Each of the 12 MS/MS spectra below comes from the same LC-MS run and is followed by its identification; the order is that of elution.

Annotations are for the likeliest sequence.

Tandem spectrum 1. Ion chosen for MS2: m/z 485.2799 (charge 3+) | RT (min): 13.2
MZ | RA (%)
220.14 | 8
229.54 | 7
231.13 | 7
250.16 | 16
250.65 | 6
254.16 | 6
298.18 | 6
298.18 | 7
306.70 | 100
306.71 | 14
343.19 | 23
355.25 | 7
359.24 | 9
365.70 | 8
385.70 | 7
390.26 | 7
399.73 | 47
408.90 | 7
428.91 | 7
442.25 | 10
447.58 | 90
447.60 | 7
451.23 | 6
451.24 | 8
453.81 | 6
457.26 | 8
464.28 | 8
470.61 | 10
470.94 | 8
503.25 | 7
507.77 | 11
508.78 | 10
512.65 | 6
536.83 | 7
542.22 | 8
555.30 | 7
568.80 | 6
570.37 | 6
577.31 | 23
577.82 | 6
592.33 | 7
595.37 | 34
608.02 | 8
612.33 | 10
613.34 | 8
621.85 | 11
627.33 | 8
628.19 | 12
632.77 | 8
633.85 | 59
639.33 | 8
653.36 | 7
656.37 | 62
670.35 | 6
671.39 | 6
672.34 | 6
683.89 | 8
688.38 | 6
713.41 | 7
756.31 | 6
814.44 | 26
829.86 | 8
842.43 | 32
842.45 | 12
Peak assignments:
y3+ +ARL	359.24
y5++ +PR	306.70
y7++ +GE	399.73
y9++ +TD	507.77
b6+	656.37
b8+ +GE	842.43
y5-NH3+	595.37
y5-NH3++	298.18
y10-NH3++	577.31
y11-NH3++	633.85
b12-NH3++	653.36
a8+	814.44
Peptide call: AVLRTDGEPRARL, 90%

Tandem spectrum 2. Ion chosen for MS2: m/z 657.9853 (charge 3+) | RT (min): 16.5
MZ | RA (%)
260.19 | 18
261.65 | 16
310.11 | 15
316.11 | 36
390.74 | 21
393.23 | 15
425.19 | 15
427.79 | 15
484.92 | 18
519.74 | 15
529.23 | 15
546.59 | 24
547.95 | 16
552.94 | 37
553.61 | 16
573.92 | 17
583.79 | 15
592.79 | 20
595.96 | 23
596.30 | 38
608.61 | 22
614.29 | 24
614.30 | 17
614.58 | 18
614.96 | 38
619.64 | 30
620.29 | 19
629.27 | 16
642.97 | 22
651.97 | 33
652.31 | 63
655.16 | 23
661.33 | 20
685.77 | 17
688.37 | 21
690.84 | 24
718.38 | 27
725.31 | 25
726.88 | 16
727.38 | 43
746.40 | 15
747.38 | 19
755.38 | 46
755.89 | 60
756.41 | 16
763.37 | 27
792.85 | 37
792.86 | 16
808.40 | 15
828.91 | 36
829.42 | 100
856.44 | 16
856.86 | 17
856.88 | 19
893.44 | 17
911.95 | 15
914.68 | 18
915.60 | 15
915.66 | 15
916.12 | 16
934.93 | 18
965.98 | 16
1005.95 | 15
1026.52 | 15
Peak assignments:
y2+ +KL	260.19
y6++	390.74
y12++	726.88
y13++ +G	755.38
y14++ +F	828.91
y15++ +E	893.44
y15+++	595.96
y16+++ +A	619.64
b3+ +DAE	316.11
b14++	792.85
b15++ +Q	856.88
parent-H2O+++	651.97
parent-NH3+++	652.31
int GHD	310.11
y15+++ 13C	596.30
y13++ 13C	755.89
Peptide call: DAEFGHDSGFEVRHQKL, 90%

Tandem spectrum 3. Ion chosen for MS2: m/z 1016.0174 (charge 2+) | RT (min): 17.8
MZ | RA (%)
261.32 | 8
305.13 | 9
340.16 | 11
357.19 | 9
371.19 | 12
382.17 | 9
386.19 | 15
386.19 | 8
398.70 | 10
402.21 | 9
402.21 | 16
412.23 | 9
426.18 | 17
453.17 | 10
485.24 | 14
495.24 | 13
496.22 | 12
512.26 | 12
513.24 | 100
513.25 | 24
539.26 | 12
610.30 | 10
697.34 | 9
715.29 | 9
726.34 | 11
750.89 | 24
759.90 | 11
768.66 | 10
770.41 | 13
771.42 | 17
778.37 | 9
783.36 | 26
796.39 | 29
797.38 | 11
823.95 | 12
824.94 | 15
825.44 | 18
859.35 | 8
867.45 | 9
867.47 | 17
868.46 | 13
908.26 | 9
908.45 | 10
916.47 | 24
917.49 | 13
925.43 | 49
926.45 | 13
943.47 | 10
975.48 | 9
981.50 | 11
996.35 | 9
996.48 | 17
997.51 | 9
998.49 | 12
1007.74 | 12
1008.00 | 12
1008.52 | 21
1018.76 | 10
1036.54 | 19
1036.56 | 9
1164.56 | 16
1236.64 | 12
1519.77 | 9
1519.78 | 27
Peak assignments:
y7+	770.41
y8+ +P	867.47
y15++	759.90
y19++	916.47
b6+	513.24
b7+ +P	610.30
b8+ +S	697.34
b9+ +V	796.39
b10+ +E	925.43
b11+ +A	996.48
b13+ +PA	1164.56
y4-H2O+	402.21
y15-H2O++	750.89
b6-H2O+	495.24
b6-NH3+	496.22
b9-H2O+	778.37
Peptide call: AQGGAQPSVEAPAPPRPTATQ, 90%

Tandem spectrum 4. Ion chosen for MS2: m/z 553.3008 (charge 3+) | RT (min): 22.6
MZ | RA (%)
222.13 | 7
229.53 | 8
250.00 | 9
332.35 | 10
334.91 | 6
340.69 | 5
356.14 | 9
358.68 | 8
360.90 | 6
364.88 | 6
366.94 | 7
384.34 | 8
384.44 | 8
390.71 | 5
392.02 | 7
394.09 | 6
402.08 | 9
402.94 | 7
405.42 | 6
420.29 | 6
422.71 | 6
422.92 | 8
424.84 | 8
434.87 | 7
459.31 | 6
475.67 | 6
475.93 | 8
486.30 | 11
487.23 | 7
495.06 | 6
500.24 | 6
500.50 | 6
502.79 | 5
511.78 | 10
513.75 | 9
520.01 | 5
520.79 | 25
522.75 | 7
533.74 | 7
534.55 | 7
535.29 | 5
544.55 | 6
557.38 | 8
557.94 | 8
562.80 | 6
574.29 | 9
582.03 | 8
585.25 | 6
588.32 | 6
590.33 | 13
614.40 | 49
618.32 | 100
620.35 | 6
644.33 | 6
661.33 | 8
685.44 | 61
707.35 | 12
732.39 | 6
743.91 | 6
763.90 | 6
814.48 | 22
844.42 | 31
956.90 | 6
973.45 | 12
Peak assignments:
y5+	557.38
y6+ +G	614.40
y7+ +A	685.44
y8+ +E	814.48
y10++ +PE	520.79
b6+	618.32
b8+ +PE	844.42
b8++	422.71
b9+ +E	973.45
b9++	487.23
b10++ +A	522.75
b14++	707.35
b15++ +L	763.90
y10-H2O++	511.78
y11-NH3++	562.80
b5-NH3+	500.24
b10-H2O++	513.75
a6+	590.33
int PEE	356.14
Peptide call: ATRTSTPEEAGVRGLL, 90%

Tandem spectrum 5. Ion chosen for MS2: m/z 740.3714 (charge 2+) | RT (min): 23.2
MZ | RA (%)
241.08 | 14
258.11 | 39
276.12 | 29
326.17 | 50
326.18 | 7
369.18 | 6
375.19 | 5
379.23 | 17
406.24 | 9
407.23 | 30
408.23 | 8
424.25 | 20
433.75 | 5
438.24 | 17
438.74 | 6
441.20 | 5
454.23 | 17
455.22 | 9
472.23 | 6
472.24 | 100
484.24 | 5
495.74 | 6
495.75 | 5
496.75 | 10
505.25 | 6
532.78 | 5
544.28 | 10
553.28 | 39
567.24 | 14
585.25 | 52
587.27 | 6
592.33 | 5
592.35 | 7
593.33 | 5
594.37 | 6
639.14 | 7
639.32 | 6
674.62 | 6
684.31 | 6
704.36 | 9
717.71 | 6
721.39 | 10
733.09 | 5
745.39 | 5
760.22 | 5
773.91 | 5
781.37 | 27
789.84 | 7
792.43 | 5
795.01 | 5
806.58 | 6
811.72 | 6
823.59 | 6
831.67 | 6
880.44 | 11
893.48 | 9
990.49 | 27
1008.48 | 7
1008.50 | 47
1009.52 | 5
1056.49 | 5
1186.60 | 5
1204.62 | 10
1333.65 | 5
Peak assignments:
y2+ +EQ	276.12
y3+ +V	375.19
y4+ +P	472.24
y5+ +D	587.27
y10+	1056.49
b4+	424.25
b6+ +PA	592.35
b7+ +E	721.39
b8+ +A	792.43
b9+ +T	893.48
b10+ +D	1008.50
b12+ +PV	1204.62
b13+ +E	1333.65
y2-H2O+	258.11
y4-H2O+	454.23
y4-NH3+	455.22
b4-H2O+	406.24
b4-NH3+	407.23
b7-NH3+	704.36
b10-H2O+	990.49
b12-H2O+	1186.60
int PVE	326.17
int PAEA	369.18
int PAEATD	585.25
Peptide call: QPVVPAEATDPVEQ, 99%

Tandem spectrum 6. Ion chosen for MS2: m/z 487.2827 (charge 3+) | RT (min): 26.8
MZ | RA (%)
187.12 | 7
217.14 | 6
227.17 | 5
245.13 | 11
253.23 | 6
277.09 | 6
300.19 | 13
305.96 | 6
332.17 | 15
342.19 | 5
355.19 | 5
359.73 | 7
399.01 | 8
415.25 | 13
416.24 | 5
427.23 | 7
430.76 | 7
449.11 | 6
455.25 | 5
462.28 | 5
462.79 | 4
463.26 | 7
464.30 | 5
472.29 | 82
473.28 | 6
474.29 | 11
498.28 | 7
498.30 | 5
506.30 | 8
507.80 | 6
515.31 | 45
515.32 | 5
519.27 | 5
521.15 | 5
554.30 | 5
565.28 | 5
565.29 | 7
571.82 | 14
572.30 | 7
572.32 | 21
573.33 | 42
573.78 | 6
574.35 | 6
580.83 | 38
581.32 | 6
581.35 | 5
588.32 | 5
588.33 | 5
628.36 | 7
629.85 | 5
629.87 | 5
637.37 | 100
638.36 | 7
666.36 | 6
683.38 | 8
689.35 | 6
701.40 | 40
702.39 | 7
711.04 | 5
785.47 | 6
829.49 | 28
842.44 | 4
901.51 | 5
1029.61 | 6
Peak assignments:
y4+	472.29
y5+ +T	573.33
y6+ +Q	701.40
y7+ +K	829.49
y7++	415.25
y9+ +SL	1029.61
y9++	515.31
y10++ +M	580.83
y11++ +L	637.37
b3+ +SVL	300.19
y2-NH3+	245.13
y4-NH3+	455.25
y6-H2O+	683.38
y6-H2O++	342.19
y8-H2O++	462.79
y9-H2O++	506.30
y10-H2O++	571.82
y10-NH3++	572.32
y11-H2O++	628.36
int LMS	332.17
Peptide call: SVLMSLKQTPLSR, 99%

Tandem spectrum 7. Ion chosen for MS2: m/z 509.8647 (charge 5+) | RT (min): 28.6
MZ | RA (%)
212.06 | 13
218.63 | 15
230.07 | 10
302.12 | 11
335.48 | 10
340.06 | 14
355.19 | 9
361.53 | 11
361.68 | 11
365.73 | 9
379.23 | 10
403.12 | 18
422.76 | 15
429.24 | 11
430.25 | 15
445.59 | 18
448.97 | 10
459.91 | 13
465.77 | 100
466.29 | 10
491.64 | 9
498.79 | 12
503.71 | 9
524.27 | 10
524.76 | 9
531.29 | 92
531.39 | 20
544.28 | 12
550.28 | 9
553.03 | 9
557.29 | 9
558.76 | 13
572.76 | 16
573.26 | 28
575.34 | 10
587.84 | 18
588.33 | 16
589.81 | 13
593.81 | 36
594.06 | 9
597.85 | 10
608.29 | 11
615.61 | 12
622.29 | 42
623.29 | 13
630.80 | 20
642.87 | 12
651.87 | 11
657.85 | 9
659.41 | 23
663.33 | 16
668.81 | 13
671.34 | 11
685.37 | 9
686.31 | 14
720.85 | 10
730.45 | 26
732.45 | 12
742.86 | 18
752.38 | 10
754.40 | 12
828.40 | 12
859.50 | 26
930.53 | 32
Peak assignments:
y5+	659.41
y6+ +A	730.45
y6++	365.73
y7+ +E	859.50
y7++	430.25
y8+ +A	930.53
y8++	465.77
y9++ +M	531.29
y10++ +L	587.84
y11++ +Q	651.87
b3+ +[+42.0106]-MDN	403.12
b10++	572.76
b11++ +V	622.29
b12++ +Q	686.31
b13++ +L	742.86
Peptide call: [+42.0106]-MDNAGKEREAVQLMAEAEKRVK, 90%

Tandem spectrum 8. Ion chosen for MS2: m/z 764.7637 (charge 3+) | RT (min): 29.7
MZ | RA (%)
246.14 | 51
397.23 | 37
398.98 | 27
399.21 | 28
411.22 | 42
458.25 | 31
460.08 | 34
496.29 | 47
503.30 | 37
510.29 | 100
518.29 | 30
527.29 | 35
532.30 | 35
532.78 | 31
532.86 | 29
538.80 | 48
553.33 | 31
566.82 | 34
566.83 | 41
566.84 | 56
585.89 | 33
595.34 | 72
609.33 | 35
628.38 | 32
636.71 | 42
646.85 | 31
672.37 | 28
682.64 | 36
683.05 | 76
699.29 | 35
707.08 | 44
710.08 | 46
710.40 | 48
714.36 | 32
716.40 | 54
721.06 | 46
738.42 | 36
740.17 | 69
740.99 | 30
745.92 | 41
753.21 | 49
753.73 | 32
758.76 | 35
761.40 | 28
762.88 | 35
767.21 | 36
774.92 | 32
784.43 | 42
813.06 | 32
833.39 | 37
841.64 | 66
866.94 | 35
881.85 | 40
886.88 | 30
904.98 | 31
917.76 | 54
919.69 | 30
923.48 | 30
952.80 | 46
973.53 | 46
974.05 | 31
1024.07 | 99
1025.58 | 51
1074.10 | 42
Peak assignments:
y2+ +VQ	246.14
b6++	411.22
b8++ +VV	510.29
b9++ +L	566.83
b10++ +G	595.34
b19++	973.53
b20++ +T	1024.07
parent-H2O+++	758.76
Peptide call: MREYKLVVLGSGGVGKSALTVQ, 90%

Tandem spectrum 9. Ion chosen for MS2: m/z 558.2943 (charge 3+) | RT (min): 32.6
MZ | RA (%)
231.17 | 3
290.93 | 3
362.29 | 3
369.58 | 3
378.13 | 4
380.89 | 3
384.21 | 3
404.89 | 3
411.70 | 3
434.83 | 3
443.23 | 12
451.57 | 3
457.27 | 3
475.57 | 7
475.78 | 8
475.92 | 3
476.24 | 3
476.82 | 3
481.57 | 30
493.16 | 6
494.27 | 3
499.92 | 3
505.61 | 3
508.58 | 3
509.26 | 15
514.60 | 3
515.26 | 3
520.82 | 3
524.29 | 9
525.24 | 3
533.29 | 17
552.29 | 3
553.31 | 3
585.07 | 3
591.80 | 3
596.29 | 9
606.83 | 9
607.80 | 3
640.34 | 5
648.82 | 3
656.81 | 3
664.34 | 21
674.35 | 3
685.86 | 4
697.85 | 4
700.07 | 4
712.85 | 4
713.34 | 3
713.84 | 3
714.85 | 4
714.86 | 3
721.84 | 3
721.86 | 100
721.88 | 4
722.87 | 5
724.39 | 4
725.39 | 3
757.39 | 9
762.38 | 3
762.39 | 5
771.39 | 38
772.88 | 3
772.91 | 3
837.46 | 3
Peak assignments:
b4+	509.26
b5+ +S	596.29
b6+ +K	724.39
b7+ +L	837.46
b8++ +L	475.78
b9++ +D	533.29
b10++ +F	606.83
b11++ +D	664.34
b12++ +D	721.86
b13++ +V	771.39
b9-H2O++	524.29
b12-H2O++	712.85
b12-NH3++	713.34
b13-H2O++	762.38
parent-H2O+++	552.29
int DFD	378.13
int DFDD	493.16
Peptide call: SRQHSKLLDFDDVL, 99%

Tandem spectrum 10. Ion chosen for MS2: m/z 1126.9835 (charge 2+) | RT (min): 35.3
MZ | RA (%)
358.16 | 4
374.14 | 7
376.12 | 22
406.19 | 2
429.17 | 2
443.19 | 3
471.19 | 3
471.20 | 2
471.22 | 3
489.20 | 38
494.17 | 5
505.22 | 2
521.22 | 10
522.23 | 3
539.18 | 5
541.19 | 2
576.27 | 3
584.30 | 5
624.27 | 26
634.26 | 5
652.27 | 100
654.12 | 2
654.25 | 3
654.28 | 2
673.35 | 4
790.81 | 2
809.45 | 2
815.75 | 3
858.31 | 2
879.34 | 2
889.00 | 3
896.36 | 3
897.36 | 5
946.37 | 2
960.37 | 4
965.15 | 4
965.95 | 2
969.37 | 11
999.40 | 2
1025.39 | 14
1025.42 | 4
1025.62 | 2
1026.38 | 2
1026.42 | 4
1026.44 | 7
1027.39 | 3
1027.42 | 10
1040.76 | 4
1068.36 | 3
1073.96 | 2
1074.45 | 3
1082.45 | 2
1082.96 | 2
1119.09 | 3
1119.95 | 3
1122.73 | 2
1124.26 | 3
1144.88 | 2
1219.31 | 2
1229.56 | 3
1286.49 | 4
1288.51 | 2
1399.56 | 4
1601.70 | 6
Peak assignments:
y7+	673.35
y15+	1601.70
b3+ +MDE	376.12
b4+ +L	489.20
b5+ +Y	652.27
b7+ +PM[+15.9949]	896.36
b8+ +E	1025.39
b4-H2O+	471.19
b5-H2O+	634.26
a5+	624.27
int PM[+15.9949]E	374.14
int DELY	521.22
Peptide call: MDELYPM[+15.9949]EPEEEANGGEILA, 90%

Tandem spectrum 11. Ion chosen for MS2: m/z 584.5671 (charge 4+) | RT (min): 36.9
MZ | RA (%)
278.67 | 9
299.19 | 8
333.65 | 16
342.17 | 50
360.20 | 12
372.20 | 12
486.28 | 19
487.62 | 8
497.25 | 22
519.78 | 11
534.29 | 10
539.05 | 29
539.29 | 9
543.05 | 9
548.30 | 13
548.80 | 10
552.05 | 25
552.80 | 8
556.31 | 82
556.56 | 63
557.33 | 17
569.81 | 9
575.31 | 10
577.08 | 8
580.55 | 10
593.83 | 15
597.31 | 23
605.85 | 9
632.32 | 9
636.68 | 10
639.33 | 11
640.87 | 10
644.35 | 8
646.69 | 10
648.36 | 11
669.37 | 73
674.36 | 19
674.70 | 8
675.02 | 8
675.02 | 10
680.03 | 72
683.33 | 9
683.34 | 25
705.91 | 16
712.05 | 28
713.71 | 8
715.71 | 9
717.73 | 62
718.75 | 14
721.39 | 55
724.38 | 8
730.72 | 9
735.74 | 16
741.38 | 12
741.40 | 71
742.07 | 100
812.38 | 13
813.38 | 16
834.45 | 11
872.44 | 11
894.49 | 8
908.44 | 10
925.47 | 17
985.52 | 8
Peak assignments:
y3+ +RAN	360.20
y4+ +H	497.25
y5+ +W	683.33
y5++	342.17
y6+ +E	812.38
y7+ +L	925.47
y8++ +L	519.78
y11++ +FQK	721.39
y13+++ +PQ	556.31
y16+++ +TRN	680.03
y17+++ +L	717.73
y18+++ +A	741.40
b6+	669.37
b8+ +PQ	894.49
y5-NH3++	333.65
y7-NH3+	908.44
y9-NH3++	575.31
y10-NH3++	639.33
int TRN	372.20
Peptide call: [+42.0106]-AALTRNPQFQKLLEWHRAN, 99%

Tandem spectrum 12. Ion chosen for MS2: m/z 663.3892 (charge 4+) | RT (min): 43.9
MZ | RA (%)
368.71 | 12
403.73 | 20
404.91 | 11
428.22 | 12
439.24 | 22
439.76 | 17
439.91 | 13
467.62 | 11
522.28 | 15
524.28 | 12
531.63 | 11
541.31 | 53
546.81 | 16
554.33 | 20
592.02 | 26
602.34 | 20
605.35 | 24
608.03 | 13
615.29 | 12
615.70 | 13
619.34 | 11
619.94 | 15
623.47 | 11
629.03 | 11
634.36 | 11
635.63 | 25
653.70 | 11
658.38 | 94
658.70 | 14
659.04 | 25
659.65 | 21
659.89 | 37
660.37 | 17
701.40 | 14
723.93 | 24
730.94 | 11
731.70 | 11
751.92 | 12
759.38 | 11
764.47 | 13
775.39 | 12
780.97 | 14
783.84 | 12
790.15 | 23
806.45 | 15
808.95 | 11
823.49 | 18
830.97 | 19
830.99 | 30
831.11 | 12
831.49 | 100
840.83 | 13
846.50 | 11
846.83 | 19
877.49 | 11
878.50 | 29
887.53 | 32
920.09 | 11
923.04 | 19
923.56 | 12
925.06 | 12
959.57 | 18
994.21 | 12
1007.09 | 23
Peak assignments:
y11++	723.93
y13++ +TL	830.99
y13+++	554.33
y14++ +L	887.53
y14+++	592.02
y15++ +A	923.04
y15+++	615.70
y17++ +PA	1007.09
y22+++	846.50
b4+	428.22
b5+ +L	541.31
b8+ +PPA	806.45
b8++	403.73
b9+ +A	877.49
b9++	439.24
b14++	730.94
b5-NH3+	524.28
b13-NH3++	658.38
y22+++ 13C	846.83
Peptide call: [+42.0106]-AASRLPPAALTLKQFMRRQQVLL, 90%

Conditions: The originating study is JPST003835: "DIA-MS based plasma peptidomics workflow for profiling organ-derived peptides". The sample comes from Mus musculus. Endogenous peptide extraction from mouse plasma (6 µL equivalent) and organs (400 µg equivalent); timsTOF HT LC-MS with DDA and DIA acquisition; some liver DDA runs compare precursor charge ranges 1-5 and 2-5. Experimental condition: material: hippocampus; extract: endogenous peptide extract. Take into account that no protease digestion was applied to these peptides. Which instrument? timsTOF HT.